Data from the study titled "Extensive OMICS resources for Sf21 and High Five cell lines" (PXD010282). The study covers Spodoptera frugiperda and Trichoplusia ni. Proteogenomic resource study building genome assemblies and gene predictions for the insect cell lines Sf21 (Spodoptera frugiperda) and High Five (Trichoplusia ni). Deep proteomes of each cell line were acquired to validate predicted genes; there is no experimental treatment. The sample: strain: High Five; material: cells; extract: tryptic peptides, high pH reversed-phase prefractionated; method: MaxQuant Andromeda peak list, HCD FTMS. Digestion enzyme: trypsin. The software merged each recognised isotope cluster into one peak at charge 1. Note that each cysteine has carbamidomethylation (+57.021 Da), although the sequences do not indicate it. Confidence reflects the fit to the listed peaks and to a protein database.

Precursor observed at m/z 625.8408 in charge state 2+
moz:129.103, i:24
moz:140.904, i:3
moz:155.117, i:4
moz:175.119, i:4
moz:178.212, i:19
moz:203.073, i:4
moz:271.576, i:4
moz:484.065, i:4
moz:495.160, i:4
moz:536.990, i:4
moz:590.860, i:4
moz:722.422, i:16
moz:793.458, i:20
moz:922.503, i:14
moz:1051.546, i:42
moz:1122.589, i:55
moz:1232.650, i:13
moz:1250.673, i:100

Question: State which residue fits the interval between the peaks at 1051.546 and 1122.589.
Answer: A difference of 71.043 is observed; it matches alanine (A), residue mass 71.037.

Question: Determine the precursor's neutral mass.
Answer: (m/z − 1.00728) × 2 = 1249.667 Da.

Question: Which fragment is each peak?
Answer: 175.12 (y1 +R) | 722.42 (y6) | 793.46 (y7 +A) | 922.50 (y8 +E) | 1051.55 (y9 +E) | 1122.59 (y10 +A) | 1250.67 (p)

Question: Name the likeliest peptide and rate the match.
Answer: KAEEAFTLVSR
Conf.: near certain, 99%

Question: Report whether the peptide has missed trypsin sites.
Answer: The sequence shows 1: after K1.

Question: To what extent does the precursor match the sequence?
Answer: The expected m/z is 625.8406, making the error +0.3 ppm.